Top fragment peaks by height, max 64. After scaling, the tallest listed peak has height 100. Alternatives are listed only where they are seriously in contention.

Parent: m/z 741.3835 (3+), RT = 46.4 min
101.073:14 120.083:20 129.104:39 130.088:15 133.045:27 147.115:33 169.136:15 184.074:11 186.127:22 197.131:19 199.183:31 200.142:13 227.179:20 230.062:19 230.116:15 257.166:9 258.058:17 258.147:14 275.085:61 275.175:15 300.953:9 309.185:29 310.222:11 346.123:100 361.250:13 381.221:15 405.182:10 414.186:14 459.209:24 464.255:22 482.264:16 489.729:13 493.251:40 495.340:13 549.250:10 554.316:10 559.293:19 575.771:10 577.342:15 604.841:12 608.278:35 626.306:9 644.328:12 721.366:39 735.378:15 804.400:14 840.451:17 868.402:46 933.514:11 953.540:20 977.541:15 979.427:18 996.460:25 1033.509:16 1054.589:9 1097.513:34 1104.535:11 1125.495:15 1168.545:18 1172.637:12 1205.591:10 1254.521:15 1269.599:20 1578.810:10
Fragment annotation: 101.073 = immonium Q; 129.104 = y1-H2O; 130.088 = y1-NH3; 133.045 = a1; 147.115 = y1; 169.136 = int PV-CO; 186.127 = int GK; 197.131 = int PV; 230.116 = int TQ; 257.166 = y2-H2O; 258.058 = b2-NH3; 258.147 = y2-NH3; 275.085 = b2; 275.175 = y2; 346.123 = b3; 459.209 = b4; 489.729 = y8-H2O++; 493.251 = y4; 554.316 = b11-H2O++; 575.771 = y10-H2O++; 604.841 = b12-H2O++; 608.278 = y5; 644.328 = b6; 721.366 = y6; 735.378 = prec-H2O+++; 804.400 = y7-CH4SO; 840.451 = b8; 868.402 = y7; 953.540 = b9; 979.427 = y8-NH3; 996.460 = y8; 1033.509 = y9-CH4SO; 1054.589 = b10; 1097.513 = y9; 1168.545 = y10; 1269.599 = y11; 1578.810 = y14
Best hit: C(cam)NALGKPVITATQM(ox)LDSMQK [secure]
Calculated monoisotopic mass: 2221.0905 Da | Precursor mass error: +17.2 ppm | Bond coverage: 15 of 19 | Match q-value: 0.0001 | From protein: Pyruvate kinase (pyk, A0A2R8A0K1) | Location: 267-286 | Species: Carnobacterium divergens | Precursor neutral mass: 2221.129 Da | Order not fixed by the main ion series: C1-N2, G5-K6, P7-V8, S17-M18

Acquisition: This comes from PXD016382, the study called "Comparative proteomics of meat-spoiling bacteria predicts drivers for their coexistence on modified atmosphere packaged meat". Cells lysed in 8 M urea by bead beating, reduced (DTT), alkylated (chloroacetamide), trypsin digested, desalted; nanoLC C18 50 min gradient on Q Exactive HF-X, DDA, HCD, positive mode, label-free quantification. Enzyme used for proteolysis: trypsin. Instrument: Q Exactive HF-X; fragmentation: HCD.